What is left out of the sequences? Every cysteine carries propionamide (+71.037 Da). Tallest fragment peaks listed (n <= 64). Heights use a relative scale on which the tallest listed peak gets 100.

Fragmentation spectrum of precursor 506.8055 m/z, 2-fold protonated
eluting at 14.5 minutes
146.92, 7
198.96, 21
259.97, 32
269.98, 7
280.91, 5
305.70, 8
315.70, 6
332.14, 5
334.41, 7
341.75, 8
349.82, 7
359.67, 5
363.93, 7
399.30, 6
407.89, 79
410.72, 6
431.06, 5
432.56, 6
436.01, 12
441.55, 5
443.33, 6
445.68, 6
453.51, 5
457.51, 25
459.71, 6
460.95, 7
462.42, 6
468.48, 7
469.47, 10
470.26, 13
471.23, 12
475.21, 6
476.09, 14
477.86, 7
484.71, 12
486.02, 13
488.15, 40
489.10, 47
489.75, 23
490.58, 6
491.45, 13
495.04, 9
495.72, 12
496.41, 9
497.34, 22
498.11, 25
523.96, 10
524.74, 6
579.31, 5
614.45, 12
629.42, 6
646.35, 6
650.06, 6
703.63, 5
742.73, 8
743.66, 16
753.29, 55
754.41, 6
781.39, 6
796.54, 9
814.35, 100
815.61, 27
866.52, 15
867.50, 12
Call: VVAEKPELK
Confidence: 99%
Modified residues: none
Elemental formula: C46H81N11O14
Share of listed intensity explained: 41%
Bonds covered: 7 of 8
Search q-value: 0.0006
Neutral mass: 1011.596 Da
Annotation: 146.92 y1 | 198.96 b2 | 259.97 y2 | 269.98 b3 | 407.89 y7++ | 457.51 y8++ | 486.02 y4 | 614.45 y5 | 753.29 b7 | 754.41 b7 isotope | 814.35 y7 | 866.52 b8

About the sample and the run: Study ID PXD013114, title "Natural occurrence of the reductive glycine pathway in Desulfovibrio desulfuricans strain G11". The specimen is from Desulfovibrio falkowii. Sample details: strain: G11 (DSM 7057); material: cells; medium: heterotrophic (acetate/H2/CO2/sulphate); time: late exponential phase. Digestion protease: trypsin. MS instrument: LTQ Orbitrap | fragmentation: CID. Fragments were measured at unit resolution, so match them within 0.5 m/z.